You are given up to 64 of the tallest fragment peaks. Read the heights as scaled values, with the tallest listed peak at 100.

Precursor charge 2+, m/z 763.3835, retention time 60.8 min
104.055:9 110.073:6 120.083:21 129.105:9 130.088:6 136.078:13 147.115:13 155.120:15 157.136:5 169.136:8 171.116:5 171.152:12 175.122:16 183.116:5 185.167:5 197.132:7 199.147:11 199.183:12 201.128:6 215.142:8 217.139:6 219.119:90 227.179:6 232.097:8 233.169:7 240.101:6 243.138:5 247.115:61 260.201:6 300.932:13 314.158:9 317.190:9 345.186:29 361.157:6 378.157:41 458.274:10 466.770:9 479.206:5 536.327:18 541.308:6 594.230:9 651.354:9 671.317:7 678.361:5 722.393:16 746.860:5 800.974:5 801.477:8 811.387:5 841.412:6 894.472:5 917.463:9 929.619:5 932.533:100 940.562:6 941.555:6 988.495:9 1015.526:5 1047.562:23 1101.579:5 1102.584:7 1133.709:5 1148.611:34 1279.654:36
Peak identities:
175.122  y1
536.327  y4
651.354  y5
722.393  y6
932.533  y8
466.770  y8^2
1047.562  y9
1148.611  y10
1279.654  y11
247.115  b2
378.157  b3
479.206  b4
594.230  b5
183.116  b2-64
314.158  b3-64
219.119  a2
197.132  LT-18 internal
215.142  LT internal
104.055  imm M
120.083  imm F
Interpretation: M(ox)VMTDPIADFLTR (confident)
Theoretical neutral mass: 1524.7316 Da
Intensity explained: 60%
Bonds covered: 8 of 12
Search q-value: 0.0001
Order not fixed by the main ion series: M1-V2, P6-I7, F10-T12
Likely also present: SGSFLITDEAYLAFVHETER (3+), giving b3 232.097, y5 671.317, y7 917.463, y8 988.495, y9 1101.579

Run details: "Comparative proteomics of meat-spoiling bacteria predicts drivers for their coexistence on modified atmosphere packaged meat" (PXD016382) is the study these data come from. Recorded for this sample: material: bacterial cells; medium: meat simulation medium; time: exponential growth phase. Protein cleavage by trypsin. The spectra come from Q Exactive HF-X, and fragmentation was by HCD.